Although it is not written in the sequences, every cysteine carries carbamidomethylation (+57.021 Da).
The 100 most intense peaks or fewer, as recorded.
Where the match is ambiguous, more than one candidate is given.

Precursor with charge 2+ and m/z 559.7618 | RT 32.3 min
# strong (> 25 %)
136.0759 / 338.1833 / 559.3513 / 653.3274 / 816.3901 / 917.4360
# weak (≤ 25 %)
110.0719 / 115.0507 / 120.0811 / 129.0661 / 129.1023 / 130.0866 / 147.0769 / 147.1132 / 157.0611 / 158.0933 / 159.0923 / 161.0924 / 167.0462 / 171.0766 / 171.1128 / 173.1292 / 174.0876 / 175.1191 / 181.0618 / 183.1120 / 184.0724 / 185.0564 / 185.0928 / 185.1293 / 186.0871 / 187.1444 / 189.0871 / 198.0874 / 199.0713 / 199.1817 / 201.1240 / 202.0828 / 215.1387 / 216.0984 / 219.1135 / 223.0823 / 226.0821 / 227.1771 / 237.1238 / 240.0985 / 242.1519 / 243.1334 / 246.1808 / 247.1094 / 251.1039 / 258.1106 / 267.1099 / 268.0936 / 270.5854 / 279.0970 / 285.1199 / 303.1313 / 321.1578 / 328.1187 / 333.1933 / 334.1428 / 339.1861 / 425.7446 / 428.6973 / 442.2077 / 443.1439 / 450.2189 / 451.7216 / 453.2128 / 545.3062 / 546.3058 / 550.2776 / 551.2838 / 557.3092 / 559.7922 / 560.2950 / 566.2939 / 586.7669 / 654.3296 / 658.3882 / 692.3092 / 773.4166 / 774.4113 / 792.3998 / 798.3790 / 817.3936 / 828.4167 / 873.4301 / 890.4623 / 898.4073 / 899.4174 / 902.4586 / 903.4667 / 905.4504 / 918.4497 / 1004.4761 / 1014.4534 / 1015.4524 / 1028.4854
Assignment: NSTYSLN[+0.9840]YR (0.99)
Modified residues: deamidation on N7
Elemental formula: C48H71N13O18
Monoisotopic mass: 1117.5040 Da
Error: +4.5 ppm
Bonds covered: 8 of 8
Neutral mass: 1117.509 Da
Order not shown by the fragments: none
What each peak is:
136.0759: Imm-Y
158.0933: y1-NH3
161.0924: int(ST-CO)
171.0766: int(ST-H2O)
173.1292: int(SL-CO)
174.0876: a2
175.1191: y1
183.1120: int(SL-H2O)
184.0724: b2-H2O
185.0564: b2-NH3
189.0871: int(ST)
201.1240: int(SL)
202.0828: b2
251.1039: int(YS)
279.0970: int(N[+0.9840]Y)
285.1199: b3-H2O
303.1313: b3
321.1578: y2-NH3
338.1833: y2
339.1861: y2 M+1
450.2189: y7-H2O++
453.2128: y3
566.2939: y4
653.3274: y5
654.3296: y5 M+1
798.3790: y6-H2O
816.3901: y6
817.3936: y6 M+1
917.4360: y7
1004.4761: y8

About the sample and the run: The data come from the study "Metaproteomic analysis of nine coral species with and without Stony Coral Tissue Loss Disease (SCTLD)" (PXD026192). The proteins had been digested by trypsin. MS/MS acquired on Orbitrap Fusion Lumos.